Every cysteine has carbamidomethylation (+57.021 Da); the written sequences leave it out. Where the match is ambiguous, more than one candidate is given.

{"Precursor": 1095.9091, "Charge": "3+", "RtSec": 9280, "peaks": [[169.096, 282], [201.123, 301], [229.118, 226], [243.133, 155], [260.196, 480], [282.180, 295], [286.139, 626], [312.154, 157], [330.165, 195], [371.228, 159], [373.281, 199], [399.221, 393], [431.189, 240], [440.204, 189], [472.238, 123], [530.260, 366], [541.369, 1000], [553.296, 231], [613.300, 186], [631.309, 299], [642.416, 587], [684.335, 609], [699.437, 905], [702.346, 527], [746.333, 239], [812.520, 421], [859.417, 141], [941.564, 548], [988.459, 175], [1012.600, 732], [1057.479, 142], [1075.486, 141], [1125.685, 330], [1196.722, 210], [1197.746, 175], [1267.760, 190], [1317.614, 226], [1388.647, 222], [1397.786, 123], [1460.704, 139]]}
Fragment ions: y2 at 260.196, y3 at 373.281, y5 at 541.369, y6 at 642.416, y7 at 699.437, y8 at 812.520, y9 at 941.564, y10 at 1012.600, y11 at 1125.685, y12 at 1196.722, y13 at 1267.760, b2 at 229.118, b3 at 286.139, b4 at 399.221, b5 at 530.260, b6 at 631.309, b7 at 702.346, b6-18 at 613.300, b7-18 at 684.335, a2 at 201.123, a4 at 371.228, int(AP) at 169.096, int(LE) at 243.133, int(PAI) at 282.180, int(TDL-18) at 312.154, int(TDL) at 330.165, int(PFAD) at 431.189
Possible sequences: {"DLGLMTAPFADVTDLESLEAAIAEIGTPAILK": "99%"}
Mods: none; Molecular formula: C147H241N33O49S; Monoisotopic mass: 3284.7102 Da; Matched intensity: 82%; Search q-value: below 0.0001; Species: Ruegeria pomeroyi; Observed mass: 3284.705 Da; Residues the ladder does not order: D1-L2, P8-E19, P28-A29, L31-K32

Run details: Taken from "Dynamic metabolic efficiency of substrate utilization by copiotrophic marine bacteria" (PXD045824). The study's record names Alteromonas macleodii and Ruegeria pomeroyi DSS-3. The protease used was trypsin. The mass spectrometer used for acquisition was Orbitrap Fusion.